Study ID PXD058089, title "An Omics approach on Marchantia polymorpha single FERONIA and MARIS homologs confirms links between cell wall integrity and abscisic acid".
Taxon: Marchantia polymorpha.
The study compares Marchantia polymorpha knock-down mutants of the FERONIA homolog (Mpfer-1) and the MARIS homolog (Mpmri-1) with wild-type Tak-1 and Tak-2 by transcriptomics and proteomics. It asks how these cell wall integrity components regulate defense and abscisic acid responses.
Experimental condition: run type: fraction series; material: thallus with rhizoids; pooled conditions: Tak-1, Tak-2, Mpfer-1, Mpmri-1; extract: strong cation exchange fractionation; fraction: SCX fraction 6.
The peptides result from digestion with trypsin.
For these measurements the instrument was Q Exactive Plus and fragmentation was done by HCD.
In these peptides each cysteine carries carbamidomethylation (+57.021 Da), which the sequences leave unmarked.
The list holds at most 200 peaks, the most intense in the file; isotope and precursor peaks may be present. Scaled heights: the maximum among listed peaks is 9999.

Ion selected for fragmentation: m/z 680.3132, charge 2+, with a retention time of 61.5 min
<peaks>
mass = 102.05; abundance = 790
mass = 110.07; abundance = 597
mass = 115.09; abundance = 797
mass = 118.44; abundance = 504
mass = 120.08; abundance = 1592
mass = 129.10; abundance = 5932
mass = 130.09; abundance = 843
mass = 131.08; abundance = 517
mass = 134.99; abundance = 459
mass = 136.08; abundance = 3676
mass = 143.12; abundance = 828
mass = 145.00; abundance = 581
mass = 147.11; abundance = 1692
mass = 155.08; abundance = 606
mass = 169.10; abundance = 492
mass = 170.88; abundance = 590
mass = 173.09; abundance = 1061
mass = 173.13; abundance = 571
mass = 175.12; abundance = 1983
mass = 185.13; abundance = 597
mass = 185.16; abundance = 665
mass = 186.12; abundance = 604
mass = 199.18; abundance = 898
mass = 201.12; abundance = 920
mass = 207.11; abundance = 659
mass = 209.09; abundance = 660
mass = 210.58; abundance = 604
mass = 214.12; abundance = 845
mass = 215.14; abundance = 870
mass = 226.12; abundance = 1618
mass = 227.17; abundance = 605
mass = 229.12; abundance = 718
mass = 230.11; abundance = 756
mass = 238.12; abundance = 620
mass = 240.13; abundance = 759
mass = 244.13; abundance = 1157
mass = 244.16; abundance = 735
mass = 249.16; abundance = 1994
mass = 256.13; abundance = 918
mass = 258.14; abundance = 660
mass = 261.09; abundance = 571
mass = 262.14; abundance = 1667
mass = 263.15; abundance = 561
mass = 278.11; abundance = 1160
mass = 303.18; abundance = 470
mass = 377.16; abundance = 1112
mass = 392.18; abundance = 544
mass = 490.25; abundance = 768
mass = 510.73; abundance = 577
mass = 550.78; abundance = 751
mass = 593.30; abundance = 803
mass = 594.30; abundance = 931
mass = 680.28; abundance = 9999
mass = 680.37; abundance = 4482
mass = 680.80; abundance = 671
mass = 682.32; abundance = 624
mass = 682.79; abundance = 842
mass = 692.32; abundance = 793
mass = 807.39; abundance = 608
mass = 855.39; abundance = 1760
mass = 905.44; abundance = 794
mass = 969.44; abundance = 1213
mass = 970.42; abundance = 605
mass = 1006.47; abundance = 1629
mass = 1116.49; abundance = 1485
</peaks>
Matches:
1. DKFNYMALDDK - near certain, 99%
Modifications: none
Formula: C60H90N14O20S
Monoisotopic mass: 1358.6177 Da
Precursor error: -4.3 ppm
Matched intensity: 31%
Bonds covered: 7 of 10
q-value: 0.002
Precursor neutral mass: 1358.612 Da
Stretches of unproven order: D1-K2, F3-N4, M6-A7
Identified fragments: 120.08 -> imm. F; 129.10 -> y1-H2O+; 130.09 -> y1-NH3+; 136.08 -> imm. Y; 147.11 -> y1+; 226.12 -> b2-H2O+; 244.13 -> b2+; 262.14 -> y2+; 377.16 -> y3+; 490.25 -> y4+; 692.32 -> y6+; 855.39 -> y7+; 1116.49 -> y9+